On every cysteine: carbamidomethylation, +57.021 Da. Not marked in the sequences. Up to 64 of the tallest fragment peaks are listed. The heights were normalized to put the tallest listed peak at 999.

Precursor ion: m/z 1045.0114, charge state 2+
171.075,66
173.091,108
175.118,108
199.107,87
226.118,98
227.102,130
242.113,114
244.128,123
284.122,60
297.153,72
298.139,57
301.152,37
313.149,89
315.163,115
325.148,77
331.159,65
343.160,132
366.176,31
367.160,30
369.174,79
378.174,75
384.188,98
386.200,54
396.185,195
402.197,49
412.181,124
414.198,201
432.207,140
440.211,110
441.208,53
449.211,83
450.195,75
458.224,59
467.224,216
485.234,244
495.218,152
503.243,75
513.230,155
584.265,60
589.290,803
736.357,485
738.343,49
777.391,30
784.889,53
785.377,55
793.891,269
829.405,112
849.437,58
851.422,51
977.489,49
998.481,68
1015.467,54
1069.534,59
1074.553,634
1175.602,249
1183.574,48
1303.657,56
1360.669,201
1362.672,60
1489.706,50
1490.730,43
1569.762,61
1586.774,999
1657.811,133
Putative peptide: ATSTAAPEGQTPQIFPWMR
Chance of being right: 99%
Modified residues: none
Elemental formula: C93H141N25O28S
Calculated mass: 2088.0099 Da
Cleavages seen: 13 of 18
Protein match: Homeobox protein Hox-B5 (HOXB5, P09067)
Protein positions: 163-181
Observed mass: 2088.008 Da
Stretches of unproven order: A1-T2, S3-A5, P16-M18
Peak assignments: 173.091 b2, 175.118 y1, 199.107 internal-TP, 226.118 internal-PQ, 227.102 internal-PE, 242.113 b3-H2O, 244.128 internal-TAA, 284.122 internal-PEG, 298.139 internal-APE, 331.159 internal-STAA, 343.160 b4-H2O, 369.174 internal-AAPE, 384.188 internal-GQTP, 412.181 internal-PEGQ, 414.198 b5-H2O, 432.207 b5, 485.234 b6-H2O, 503.243 b6, 513.230 internal-PEGQT, 589.290 y4, 736.357 y5, 784.889 y13-H2O++, 785.377 y13-NH3++, 793.891 y13++, 829.405 y14++, 849.437 y6, 977.489 y7, 1015.467 b11, 1074.553 y8, 1175.602 y9, 1303.657 y10, 1360.669 y11, 1489.706 y12, 1569.762 y13-NH3, 1586.774 y13, 1657.811 y14

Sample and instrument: Sampled organism(s): Homo sapiens. Peptides were fragmented with HCD.